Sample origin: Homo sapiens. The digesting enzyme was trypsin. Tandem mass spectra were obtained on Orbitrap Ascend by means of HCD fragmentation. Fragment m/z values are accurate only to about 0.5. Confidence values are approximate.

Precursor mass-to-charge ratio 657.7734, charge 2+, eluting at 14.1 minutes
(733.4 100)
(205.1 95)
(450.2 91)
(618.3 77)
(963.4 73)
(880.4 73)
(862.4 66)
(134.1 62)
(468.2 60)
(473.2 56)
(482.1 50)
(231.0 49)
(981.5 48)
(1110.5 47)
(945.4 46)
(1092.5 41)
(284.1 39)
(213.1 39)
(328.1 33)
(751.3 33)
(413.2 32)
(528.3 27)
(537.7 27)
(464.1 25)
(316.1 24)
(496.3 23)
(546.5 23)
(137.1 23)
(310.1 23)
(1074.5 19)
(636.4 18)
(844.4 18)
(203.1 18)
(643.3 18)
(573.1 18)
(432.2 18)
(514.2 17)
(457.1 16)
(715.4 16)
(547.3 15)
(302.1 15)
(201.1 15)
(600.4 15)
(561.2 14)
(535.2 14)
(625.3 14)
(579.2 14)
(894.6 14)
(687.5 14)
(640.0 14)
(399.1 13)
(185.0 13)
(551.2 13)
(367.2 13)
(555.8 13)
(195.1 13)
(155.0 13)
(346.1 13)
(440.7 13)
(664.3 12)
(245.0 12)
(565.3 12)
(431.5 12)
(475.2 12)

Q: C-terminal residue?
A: Aspartate, written D.

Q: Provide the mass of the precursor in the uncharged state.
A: Computed: 1313.532 Da. Method: (m/z − 1.00728) × 2.

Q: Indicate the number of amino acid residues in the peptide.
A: 12 residues.

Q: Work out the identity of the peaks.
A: y1 +D = 134.1; y2 +A = 205.1; b4 = 468.2; b5 +P = 565.3; b6 +A = 636.4; b7 +D = 751.3; b8 +E = 880.4; b8 2+ = 440.7; b9 +T = 981.5; b10 +E = 1110.5; b10 2+ = 555.8; y3-H2O = 316.1; b4-H2O = 450.2; b6-H2O = 618.3; b7-H2O = 733.4; b8-H2O = 862.4; b9-H2O = 963.4; b10-H2O = 1092.5

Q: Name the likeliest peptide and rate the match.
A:
#1 ESK[+8.0142]DPADETEAD	99%

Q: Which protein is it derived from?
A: Stathmin (STMN1, P16949), residues 138 to 149.

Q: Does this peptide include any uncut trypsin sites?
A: None.

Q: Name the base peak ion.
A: The ion at m/z 733.4 is b7-H2O, corresponding to the first 7 residues (ESKDPAD), charge 1+ after loss of water.